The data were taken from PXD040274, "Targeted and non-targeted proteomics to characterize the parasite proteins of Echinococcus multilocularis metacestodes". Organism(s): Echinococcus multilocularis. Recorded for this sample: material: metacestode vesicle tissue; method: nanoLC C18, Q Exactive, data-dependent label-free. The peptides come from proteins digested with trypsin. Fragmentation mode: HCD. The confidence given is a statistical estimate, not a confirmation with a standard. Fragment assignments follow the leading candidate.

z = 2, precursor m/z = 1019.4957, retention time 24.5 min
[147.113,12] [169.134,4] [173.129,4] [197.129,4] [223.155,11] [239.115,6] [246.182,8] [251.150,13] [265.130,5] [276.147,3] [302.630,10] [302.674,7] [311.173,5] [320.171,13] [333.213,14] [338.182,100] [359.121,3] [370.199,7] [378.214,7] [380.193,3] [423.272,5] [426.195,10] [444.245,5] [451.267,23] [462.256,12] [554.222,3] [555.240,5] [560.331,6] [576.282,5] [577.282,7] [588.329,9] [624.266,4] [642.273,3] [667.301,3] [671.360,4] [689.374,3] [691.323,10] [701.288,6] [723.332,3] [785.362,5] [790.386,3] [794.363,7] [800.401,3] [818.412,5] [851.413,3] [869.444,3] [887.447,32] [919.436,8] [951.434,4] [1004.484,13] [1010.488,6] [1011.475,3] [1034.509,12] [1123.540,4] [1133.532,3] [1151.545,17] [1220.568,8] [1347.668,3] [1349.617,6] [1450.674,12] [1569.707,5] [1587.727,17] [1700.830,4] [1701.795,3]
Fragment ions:
147.113,y1
246.182,y2
333.213,y3
462.256,y4
577.282,y5
691.323,y6
790.386,y7
887.447,y8
1034.509,y9
1220.568,y11
1349.617,y12
1450.674,y13
1587.727,y14
794.363,y14 2+
1700.830,y15
919.436,y16 2+
338.182,b3
451.267,b4
588.329,b5
689.374,b6
818.412,b7
1004.484,b9
1151.545,b10
576.282,b10 2+
1347.668,b12
444.245,y4-H2O
869.444,y8-H2O
1569.707,y14-H2O
785.362,y14-H2O 2+
320.171,b3-H2O
671.360,b6-H2O
800.401,b7-H2O
1133.532,b10-H2O
173.129,a2
423.272,a4
560.331,a5
1010.488,parent-H2O 2+
169.134,int(PV-CO)
197.129,int(PV)
223.155,int(HI-CO)
239.115,int(HT)
251.150,int(HI)
311.173,int(PVN)
359.121,int(NDE)
426.195,int(PVND)
555.240,int(PVNDE)
642.273,int(PVNDES)
Hits:
1. TVHIHTEGEFPVNDESVK, 0.99
PTMs: none
Molecular formula: C89H136N24O31
Mass error: -1.7 ppm
Share of listed intensity explained: 86%
Bonds covered: 15 of 17
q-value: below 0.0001
Protein's organism: Echinococcus multilocularis
Measured neutral mass: 2036.977 Da
Order taken from the database: T1-V2, G8-E9